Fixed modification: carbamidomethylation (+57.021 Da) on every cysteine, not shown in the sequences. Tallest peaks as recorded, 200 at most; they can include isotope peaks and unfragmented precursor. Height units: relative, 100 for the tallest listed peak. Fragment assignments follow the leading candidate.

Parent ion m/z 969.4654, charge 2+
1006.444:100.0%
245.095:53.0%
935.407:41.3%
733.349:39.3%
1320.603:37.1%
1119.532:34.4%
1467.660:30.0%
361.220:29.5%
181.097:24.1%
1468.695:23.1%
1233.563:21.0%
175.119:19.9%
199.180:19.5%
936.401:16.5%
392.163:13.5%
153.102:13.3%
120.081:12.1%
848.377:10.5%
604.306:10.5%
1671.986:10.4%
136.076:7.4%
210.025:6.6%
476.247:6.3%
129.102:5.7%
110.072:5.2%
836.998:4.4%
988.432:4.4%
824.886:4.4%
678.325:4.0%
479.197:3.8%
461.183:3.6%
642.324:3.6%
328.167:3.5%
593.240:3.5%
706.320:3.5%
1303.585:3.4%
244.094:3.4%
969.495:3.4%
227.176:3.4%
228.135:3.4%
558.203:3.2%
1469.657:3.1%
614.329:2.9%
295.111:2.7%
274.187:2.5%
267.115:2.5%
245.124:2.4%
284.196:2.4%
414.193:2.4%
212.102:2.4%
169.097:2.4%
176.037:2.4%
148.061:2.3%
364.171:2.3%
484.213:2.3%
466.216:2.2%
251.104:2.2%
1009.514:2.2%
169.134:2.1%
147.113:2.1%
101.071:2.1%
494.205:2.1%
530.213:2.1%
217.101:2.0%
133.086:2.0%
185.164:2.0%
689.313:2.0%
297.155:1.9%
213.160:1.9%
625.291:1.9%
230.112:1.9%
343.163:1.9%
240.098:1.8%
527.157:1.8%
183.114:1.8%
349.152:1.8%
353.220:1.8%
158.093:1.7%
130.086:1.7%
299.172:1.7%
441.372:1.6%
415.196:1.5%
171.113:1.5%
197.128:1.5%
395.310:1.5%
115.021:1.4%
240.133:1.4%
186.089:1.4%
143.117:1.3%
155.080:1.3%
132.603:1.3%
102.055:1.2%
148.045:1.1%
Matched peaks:
  175.119 y1
  274.187 y2
  361.220 y3
  476.247 y4
  604.306 y5
  733.349 y6
  848.377 y7
  935.407 y8
  1006.444 y9
  1119.532 y10
  1233.563 y11
  1320.603 y12
  1467.660 y13
  227.176 b2
  158.093 y1-17
  988.432 y9-18
  1303.585 y12-17
  199.180 a2
  217.101 internal PM[Oxidation]-28
  228.135 internal NL
  244.094 internal QD
  245.095 internal PM[Oxidation]
  267.115 internal M[Oxidation]F-28
  295.111 internal M[Oxidation]F
  299.172 internal NLA
  349.152 internal FSN
  392.163 internal PM[Oxidation]F
  479.197 internal PM[Oxidation]FS
  593.240 internal PM[Oxidation]FSN
  706.320 internal PM[Oxidation]FSNL
  101.071 immonium Q
  102.055 immonium E
  120.081 immonium F
What it could be:
1) IIPM[Oxidation]FSNLASDEQDSVR	99%
Modified residues: oxidation on M4
Calculated monoisotopic mass: 1936.9200 Da
Precursor error: -2.0 ppm
Backbone bonds with an ion: 14 of 16
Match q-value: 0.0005
From protein: Serine/threonine-protein phosphatase 2A 65 kDa regulatory subunit A alpha isoform (Ppp2r1a, Q76MZ3)
Protein's organism: Mus musculus
Neutral mass: 1936.916 Da
Peptide ends: one end was not made by the enzyme
Residues the ladder does not order: P3-M4

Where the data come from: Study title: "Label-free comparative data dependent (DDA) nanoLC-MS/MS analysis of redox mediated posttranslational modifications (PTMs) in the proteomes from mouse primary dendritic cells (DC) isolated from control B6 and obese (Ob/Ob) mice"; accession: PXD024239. This sample is of Mus musculus origin. Splenic dendritic cells (Flt3-L expanded) lysed; reduced (TCEP), alkylated (iodoacetamide), digested with Lys-C, trypsin and Glu-C; C18 desalted. Easy nLC 1000, 120 min gradient, Q Exactive HF positive DDA top15 HCD; technical duplicates. Digested with trypsin. What were the spectra measured on? Q Exactive HF.